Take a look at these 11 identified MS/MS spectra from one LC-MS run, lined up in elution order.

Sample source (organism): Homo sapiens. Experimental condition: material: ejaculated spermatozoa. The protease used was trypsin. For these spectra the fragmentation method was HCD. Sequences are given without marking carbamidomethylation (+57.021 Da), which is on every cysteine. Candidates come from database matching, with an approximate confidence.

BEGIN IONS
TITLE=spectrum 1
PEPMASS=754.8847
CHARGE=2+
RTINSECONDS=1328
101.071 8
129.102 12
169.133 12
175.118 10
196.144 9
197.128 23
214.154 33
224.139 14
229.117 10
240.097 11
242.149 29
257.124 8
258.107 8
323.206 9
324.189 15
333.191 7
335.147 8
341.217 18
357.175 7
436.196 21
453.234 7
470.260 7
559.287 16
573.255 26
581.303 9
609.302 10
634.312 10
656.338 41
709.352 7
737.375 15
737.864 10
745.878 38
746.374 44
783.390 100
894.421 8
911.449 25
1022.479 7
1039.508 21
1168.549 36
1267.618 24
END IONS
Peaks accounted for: 175.118 [y1] | 335.147 [y2] | 436.196 [y3] | 573.255 [y4] | 783.390 [y6] | 911.449 [y7] | 1039.508 [y8] | 1168.549 [y9] | 1267.618 [y10] | 634.312 [y10^2] | 242.149 [b2] | 341.217 [b3] | 470.260 [b4] | 894.421 [y7-NH3] | 1022.479 [y8-NH3] | 224.139 [b2-H2O] | 323.206 [b3-H2O] | 324.189 [b3-NH3] | 453.234 [b4-NH3] | 709.352 [b6-NH3] | 101.071 [a1] | 214.154 [a2] | 745.878 [p-H2O^2] | 746.374 [p-NH3^2] | 229.117 [internal VE] | 240.097 [internal EQ-H2O] | 257.124 [internal QQ] | 258.107 [internal EQ] | 357.175 [internal VEQ]
Top candidate: QLVEQQPIHTCR, almost certain
Matched intensity: 78% | From protein: Radial spoke head protein 6 homolog A (RSPH6A, Q9H0K4) | Protein positions: 332-343 | Taxon: Homo sapiens | Residues the ladder does not order: Q1-L2, P7-I8

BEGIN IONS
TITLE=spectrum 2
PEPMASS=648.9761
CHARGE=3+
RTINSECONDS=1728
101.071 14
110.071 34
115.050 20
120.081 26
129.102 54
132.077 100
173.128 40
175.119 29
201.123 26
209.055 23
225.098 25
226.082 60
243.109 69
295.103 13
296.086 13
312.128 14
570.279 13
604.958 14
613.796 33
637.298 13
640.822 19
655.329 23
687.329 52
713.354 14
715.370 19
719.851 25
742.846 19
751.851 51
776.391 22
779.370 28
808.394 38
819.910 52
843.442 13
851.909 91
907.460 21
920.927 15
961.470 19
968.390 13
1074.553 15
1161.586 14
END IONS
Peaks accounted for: 175.119 [y1] | 779.370 [y6] | 907.460 [y7] | 570.279 [y9^2] | 613.796 [y10^2] | 687.329 [y11^2] | 751.851 [y12^2] | 808.394 [y13^2] | 851.909 [y14^2] | 243.109 [b2] | 715.370 [y6-CH4SO] | 655.329 [y11-CH4SO^2] | 719.851 [y12-CH4SO^2] | 742.846 [y12-H2O^2] | 776.391 [y13-CH4SO^2] | 819.910 [y14-CH4SO^2] | 225.098 [b2-H2O] | 226.082 [b2-NH3] | 312.128 [b3-H2O] | 173.128 [internal SL-CO] | 201.123 [internal SL] | 101.071 [Q immonium] | 120.081 [F immonium]
Top candidate: NQSLEFSTMKAEM[Oxidation]KER, almost certain
Matched intensity: 66% | From protein: A-kinase anchor protein 4 (AKAP4, Q5JQC9) | Protein positions: 462-477 | Taxon: Homo sapiens | Residues the ladder does not order: N1-Q2, T8-M9, A11-E15

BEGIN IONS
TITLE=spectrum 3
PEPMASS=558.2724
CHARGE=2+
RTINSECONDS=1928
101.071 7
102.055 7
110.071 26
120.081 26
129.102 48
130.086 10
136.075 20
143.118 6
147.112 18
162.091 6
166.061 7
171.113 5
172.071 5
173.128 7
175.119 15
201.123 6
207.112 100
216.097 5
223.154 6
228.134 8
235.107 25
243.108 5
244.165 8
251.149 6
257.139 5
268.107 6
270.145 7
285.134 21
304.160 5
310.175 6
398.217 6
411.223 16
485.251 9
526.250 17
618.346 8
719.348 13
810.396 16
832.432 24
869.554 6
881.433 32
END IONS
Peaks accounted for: 147.112 [y1] | 310.175 [y2] | 411.223 [y3] | 526.250 [y4] | 810.396 [y7] | 881.433 [y8] | 235.107 [b2] | 129.102 [y1-H2O] | 130.086 [y1-NH3] | 207.112 [a2] | 172.071 [internal GN] | 228.134 [internal NL] | 243.108 [internal AGN] | 120.081 [F immonium] | 136.075 [Y immonium]
Top candidate: SFAGNLN[Deamidated]TYK, highly likely
Matched intensity: 61% | From protein: ATP-dependent 6-phosphofructokinase, platelet type (PFKP, Q01813) | Protein positions: 386-395 | Taxon: Homo sapiens | Residues the ladder does not order: S1-F2, G4-L6

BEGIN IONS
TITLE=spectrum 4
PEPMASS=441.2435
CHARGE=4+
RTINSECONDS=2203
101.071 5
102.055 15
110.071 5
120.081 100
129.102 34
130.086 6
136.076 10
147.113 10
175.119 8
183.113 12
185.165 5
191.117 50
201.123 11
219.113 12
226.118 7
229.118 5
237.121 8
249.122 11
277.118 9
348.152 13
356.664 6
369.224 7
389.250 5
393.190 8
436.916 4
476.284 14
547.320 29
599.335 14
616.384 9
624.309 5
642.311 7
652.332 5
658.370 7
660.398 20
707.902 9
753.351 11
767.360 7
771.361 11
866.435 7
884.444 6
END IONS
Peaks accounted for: 147.113 [y1] | 389.250 [y3] | 476.284 [y4] | 547.320 [y5] | 183.113 [y5^3] | 660.398 [y6] | 658.370 [y11^2] | 707.902 [y12^2] | 219.113 [b2] | 348.152 [b3] | 129.102 [y1-H2O] | 130.086 [y1-NH3] | 191.117 [a2] | 201.123 [internal EV-CO] | 229.118 [internal EV] | 249.122 [internal FE-CO] | 277.118 [internal FE] | 101.071 [Q immonium] | 102.055 [E immonium] | 120.081 [F immonium]
Top candidate: AFEVERQELLASNKK, almost certain
Matched intensity: 71% | From protein: Dynein regulatory complex protein 1 (DRC1, Q96MC2) | Protein positions: 228-242 | Taxon: Homo sapiens | Residues the ladder does not order: A1-F2, E5-L9, N13-K14

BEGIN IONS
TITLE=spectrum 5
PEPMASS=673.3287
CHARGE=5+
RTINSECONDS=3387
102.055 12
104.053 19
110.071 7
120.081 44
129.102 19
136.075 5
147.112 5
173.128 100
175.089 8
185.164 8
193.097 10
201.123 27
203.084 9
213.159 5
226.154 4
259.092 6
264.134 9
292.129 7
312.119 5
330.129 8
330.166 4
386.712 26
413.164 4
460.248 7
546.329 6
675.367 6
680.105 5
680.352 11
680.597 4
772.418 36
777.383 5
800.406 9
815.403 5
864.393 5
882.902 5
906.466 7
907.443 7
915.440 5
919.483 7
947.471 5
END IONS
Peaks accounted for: 147.112 [y1] | 546.329 [y5] | 675.367 [y6] | 772.418 [y7] | 386.712 [y7^2] | 919.483 [y8] | 460.248 [y8^2] | 882.902 [y15^2] | 201.123 [b2] | 330.166 [b3] | 129.102 [y1-H2O] | 173.128 [a2] | 226.154 [internal KP] | 259.092 [internal EE] | 312.119 [internal EEA-H2O] | 330.129 [internal EEA] | 102.055 [E immonium] | 104.053 [M immonium] | 120.081 [F immonium]
Top candidate: SLEEATPSKEGDILKPEEETMEFPEGDKVK, highly likely
Matched intensity: 71% | From protein: Thioredoxin domain-containing protein 2 (TXNDC2, Q86VQ3) | Protein positions: 422-451 | Taxon: Homo sapiens | Residues the ladder does not order: S1-L2, E4-K15, P16-E22, G26-V29

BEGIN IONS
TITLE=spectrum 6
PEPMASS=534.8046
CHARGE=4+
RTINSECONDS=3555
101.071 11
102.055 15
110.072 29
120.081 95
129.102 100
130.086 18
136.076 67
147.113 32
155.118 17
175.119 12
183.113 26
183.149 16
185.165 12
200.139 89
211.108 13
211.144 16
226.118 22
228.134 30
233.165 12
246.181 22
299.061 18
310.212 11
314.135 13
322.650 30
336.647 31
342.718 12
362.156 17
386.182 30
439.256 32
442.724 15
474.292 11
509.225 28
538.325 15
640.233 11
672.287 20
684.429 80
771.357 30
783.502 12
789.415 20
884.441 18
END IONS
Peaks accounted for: 147.113 [y1] | 246.181 [y2] | 474.292 [y4] | 684.429 [y6] | 342.718 [y6^2] | 783.502 [y7] | 362.156 [b3] | 509.225 [b4] | 672.287 [b5] | 336.647 [b5^2] | 771.357 [b6] | 386.182 [b6^2] | 884.441 [b7] | 442.724 [b7^2] | 129.102 [y1-H2O] | 130.086 [y1-NH3] | 183.149 [internal PL-CO] | 200.139 [internal IN-CO] | 211.144 [internal PL] | 228.134 [internal IN] | 310.212 [internal VPL] | 439.256 [internal PLVE] | 538.325 [internal PLVEV] | 102.055 [E immonium] | 110.072 [H immonium] | 120.081 [F immonium] | 136.076 [Y immonium]
Top candidate: HSHFYVIINNKVPLVEVK, almost certain
Matched intensity: 80% | From protein: Dynein axonemal intermediate chain 7 (DNAI7, Q6TDU7) | Protein positions: 577-594 | Taxon: Homo sapiens | Residues the ladder does not order: H1-H3, I8-K11, P13-L14, V15-E16

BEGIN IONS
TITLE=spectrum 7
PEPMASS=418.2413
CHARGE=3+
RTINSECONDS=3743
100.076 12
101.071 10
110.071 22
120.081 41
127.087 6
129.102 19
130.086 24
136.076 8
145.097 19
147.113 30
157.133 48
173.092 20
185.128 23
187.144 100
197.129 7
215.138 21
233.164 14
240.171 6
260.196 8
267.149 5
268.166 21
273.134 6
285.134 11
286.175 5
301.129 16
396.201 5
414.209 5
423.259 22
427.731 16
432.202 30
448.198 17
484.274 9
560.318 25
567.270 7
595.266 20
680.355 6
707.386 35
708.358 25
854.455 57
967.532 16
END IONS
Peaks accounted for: 147.113 [y1] | 260.196 [y2] | 423.259 [y3] | 560.318 [y4] | 707.386 [y5] | 854.455 [y6] | 427.731 [y6^2] | 967.532 [y7] | 484.274 [y7^2] | 185.128 [b2] | 286.175 [b3] | 129.102 [y1-H2O] | 130.086 [y1-NH3] | 268.166 [b3-H2O] | 157.133 [a2] | 145.097 [internal AT-CO] | 173.092 [internal AT] | 187.144 [internal TL-CO] | 197.129 [internal TL-H2O] | 215.138 [internal TL] | 273.134 [internal HY-CO] | 285.134 [internal FH] | 301.129 [internal HY] | 414.209 [internal HYI] | 432.202 [internal FFH] | 448.198 [internal FHY] | 595.266 [internal FFHY] | 110.071 [H immonium] | 120.081 [F immonium] | 136.076 [Y immonium]
Top candidate: IATLFFHYIK, almost certain
Matched intensity: 88% | From protein: IQ motif and ubiquitin-like domain-containing protein (IQUB, Q8NA54) | Protein positions: 564-573 | Taxon: Homo sapiens | Residues the ladder does not order: I1-A2

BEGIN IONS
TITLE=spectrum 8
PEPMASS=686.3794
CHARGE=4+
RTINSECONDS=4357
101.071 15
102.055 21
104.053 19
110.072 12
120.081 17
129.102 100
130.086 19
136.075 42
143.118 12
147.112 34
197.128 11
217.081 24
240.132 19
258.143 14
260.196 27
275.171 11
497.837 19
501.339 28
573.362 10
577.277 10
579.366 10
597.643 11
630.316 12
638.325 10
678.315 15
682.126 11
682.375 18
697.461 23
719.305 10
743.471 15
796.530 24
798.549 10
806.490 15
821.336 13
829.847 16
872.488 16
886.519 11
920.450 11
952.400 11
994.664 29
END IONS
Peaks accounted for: 147.112 [y1] | 260.196 [y2] | 573.362 [y5] | 743.471 [y7] | 806.490 [y15^2] | 886.519 [y16^2] | 258.143 [b2] | 129.102 [y1-H2O] | 130.086 [y1-NH3] | 240.132 [b2-H2O] | 682.126 [p-NH3^4] | 102.055 [E immonium] | 682.375 [p-NH3^4+i]
Top candidate: KEEKVDELCGALKEKLEAVIAELK, highly likely
Matched intensity: 42% | From protein: Thioredoxin domain-containing protein 2 (TXNDC2, Q86VQ3) | Protein positions: 530-553 | Taxon: Homo sapiens | Residues the ladder does not order: K1-E2, E3-L8, G10-E17, A18-V19, I20-E22

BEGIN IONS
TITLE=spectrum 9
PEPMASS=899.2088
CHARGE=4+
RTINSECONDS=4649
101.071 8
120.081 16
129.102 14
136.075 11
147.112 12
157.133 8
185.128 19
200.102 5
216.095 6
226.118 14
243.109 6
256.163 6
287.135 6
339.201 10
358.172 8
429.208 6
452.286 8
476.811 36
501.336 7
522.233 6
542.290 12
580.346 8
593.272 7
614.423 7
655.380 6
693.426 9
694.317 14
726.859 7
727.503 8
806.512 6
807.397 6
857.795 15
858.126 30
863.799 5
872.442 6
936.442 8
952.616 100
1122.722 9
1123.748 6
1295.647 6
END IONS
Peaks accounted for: 147.112 [y1] | 501.336 [y4] | 614.423 [y5] | 727.503 [y6] | 952.616 [y8] | 476.811 [y8^2] | 1122.722 [y10] | 185.128 [b2] | 256.163 [b3] | 542.290 [b6] | 655.380 [b7] | 129.102 [y1-H2O] | 157.133 [a2] | 200.102 [internal QA] | 216.095 [internal SQ] | 226.118 [internal PQ] | 243.109 [internal NQ] | 287.135 [internal ASQ] | 339.201 [internal IPQ] | 358.172 [internal AASQ] | 452.286 [internal IPQL] | 580.346 [internal PQLIQ] | 693.426 [internal PQLIQL] | 101.071 [Q immonium] | 120.081 [F immonium]
Top candidate: IAASQAISAMCENSGSKDFFNNQGIPQLIQLLK, highly likely
Matched intensity: 71% | From protein: Armadillo repeat-containing protein 3 (ARMC3, Q5W041) | Protein positions: 334-366 | Taxon: Homo sapiens | Residues the ladder does not order: I1-A2, S4-A6, S8-Q23, G24-I25, P26-Q27, Q30-L32

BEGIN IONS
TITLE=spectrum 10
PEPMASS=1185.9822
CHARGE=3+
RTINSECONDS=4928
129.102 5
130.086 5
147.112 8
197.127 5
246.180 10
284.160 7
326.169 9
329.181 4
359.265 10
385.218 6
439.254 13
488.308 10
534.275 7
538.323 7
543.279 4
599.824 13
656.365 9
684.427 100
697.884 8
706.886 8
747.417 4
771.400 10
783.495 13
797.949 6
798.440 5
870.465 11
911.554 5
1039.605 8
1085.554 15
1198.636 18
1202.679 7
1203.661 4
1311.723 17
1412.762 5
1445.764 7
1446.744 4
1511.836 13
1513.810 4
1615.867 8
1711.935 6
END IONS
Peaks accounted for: 147.112 [y1] | 246.180 [y2] | 359.265 [y3] | 488.308 [y4] | 684.427 [y6] | 783.495 [y7] | 911.554 [y8] | 1039.605 [y9] | 1202.679 [y10] | 1445.764 [y12] | 1615.867 [y14] | 385.218 [b3] | 656.365 [b6] | 771.400 [b7] | 870.465 [b8] | 1085.554 [b10] | 543.279 [b10^2] | 1198.636 [b11] | 599.824 [b11^2] | 1311.723 [b12] | 1412.762 [b13] | 706.886 [b13^2] | 1511.836 [b14] | 1711.935 [b16] | 129.102 [y1-H2O] | 130.086 [y1-NH3] | 534.275 [b10-H2O^2] | 697.884 [b13-H2O^2] | 747.417 [b14-H2O^2] | 797.949 [b15-H2O^2] | 798.440 [b15-NH3^2] | 197.127 [internal VP] | 326.169 [internal PVE] | 329.181 [internal SQI] | 439.254 [internal PVEI] | 538.323 [internal PVEIV]
Top candidate: RIDGLTDVSQIITVTVQTGLDQYQQVPVEIVK, almost certain
Matched intensity: 96% | From protein: IQ motif and ubiquitin-like domain-containing protein (IQUB, Q8NA54) | Protein positions: 214-245 | Taxon: Homo sapiens | Residues the ladder does not order: R1-D3, G4-T6, S9-Q10, T15-V16, Q17-T18, G19-L20, D21-Q22, P27-V28

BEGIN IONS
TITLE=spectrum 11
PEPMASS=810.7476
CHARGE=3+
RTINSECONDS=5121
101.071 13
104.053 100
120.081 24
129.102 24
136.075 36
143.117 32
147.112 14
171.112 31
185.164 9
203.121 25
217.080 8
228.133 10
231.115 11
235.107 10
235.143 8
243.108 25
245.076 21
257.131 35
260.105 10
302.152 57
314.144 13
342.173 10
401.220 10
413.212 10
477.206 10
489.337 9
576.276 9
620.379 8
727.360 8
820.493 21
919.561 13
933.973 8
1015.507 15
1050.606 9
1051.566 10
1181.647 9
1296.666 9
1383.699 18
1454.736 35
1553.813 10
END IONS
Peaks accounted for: 147.112 [y1] | 489.337 [y4] | 620.379 [y5] | 820.493 [y7] | 919.561 [y8] | 1050.606 [y9] | 1181.647 [y10] | 1296.666 [y11] | 1383.699 [y12] | 1454.736 [y13] | 1553.813 [y14] | 933.973 [y17^2] | 1015.507 [y18^2] | 171.112 [b2] | 302.152 [b3] | 401.220 [b4] | 129.102 [y1-H2O] | 143.117 [a2] | 203.121 [internal MV-CO] | 228.133 [internal QV] | 231.115 [internal MV] | 235.107 [internal YA] | 243.108 [internal NQ] | 314.144 [internal ANQ] | 413.212 [internal ANQV] | 477.206 [internal YANQ] | 101.071 [Q immonium] | 104.053 [M immonium] | 136.075 [Y immonium]
Top candidate: GLMVYANQVASDMMVSLMKTLK, almost certain
Matched intensity: 80% | From protein: A-kinase anchor protein 4 (AKAP4, Q5JQC9) | Protein positions: 332-353 | Taxon: Homo sapiens | Residues the ladder does not order: G1-L2, A6-Q8, S16-L17, K19-L21